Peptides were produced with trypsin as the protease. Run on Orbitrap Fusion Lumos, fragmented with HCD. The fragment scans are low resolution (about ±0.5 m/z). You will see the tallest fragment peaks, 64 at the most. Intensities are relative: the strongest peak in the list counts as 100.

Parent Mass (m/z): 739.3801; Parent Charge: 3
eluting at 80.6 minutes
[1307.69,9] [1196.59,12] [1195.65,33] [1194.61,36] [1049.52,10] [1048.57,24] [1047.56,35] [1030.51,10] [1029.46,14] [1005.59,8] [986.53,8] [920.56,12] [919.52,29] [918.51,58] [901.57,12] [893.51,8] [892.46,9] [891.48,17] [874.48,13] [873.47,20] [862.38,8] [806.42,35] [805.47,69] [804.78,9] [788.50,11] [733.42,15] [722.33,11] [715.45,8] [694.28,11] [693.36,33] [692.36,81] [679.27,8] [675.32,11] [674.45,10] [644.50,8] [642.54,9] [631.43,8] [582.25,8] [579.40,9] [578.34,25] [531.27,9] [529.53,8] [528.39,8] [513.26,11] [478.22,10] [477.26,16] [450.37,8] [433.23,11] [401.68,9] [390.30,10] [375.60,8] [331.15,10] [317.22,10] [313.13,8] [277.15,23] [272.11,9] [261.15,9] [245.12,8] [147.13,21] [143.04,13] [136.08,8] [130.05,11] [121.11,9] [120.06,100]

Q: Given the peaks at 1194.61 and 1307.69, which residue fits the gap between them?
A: The difference is 113.08, which corresponds to leucine or isoleucine (L/I), residue mass 113.08.

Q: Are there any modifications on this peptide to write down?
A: Yes - carbamidomethylation on C18.

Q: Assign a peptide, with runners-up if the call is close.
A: AAFSTATTSAIFELLNTC[Carbamidomethyl]GIK (confident)

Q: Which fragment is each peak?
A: 120.06 (immonium F) | 130.05 (y1-NH3) | 143.04 (b2) | 147.13 (y1) | 272.11 (b3-H2O) | 317.22 (y3) | 477.26 (y4) | 531.27 (b6-H2O) | 578.34 (y5) | 579.40 (y5 13C) | 675.32 (y6-NH3) | 692.36 (y6) | 693.36 (y6 13C) | 805.47 (y7) | 806.42 (y7 13C) | 918.51 (y8) | 919.52 (y8 13C) | 1047.56 (y9) | 1048.57 (y9 13C) | 1194.61 (y10) | 1195.65 (y10 13C) | 1307.69 (y11)